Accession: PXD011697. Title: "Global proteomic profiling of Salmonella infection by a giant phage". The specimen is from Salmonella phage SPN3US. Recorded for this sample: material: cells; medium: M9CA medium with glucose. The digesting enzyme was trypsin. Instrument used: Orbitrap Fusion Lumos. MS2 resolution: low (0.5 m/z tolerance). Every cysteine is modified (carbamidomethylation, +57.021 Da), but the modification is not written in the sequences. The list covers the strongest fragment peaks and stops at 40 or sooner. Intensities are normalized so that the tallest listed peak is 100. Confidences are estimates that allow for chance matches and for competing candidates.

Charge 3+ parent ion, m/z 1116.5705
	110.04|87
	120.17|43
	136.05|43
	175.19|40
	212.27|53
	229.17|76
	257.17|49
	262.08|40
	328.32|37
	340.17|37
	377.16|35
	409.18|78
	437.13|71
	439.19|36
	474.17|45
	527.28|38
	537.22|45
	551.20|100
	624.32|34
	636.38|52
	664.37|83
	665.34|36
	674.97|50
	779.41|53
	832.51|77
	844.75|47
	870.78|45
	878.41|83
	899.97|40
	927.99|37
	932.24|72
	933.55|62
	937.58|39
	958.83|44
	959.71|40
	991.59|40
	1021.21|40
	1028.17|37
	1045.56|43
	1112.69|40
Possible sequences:
* (+26.02)-VMVTSHLGRPTEGEYNEEFSLLPVVNYLK (30%)
* none of these (70%)
Observed mass: 3346.690 Da
Assignments:
- 537.22: y4
- 636.38: y5
- 832.51: y7
- 257.17: b2
- 229.17: a2
- 328.32: a3
- 110.04: immonium H
- 120.17: immonium F
- 136.05: immonium Y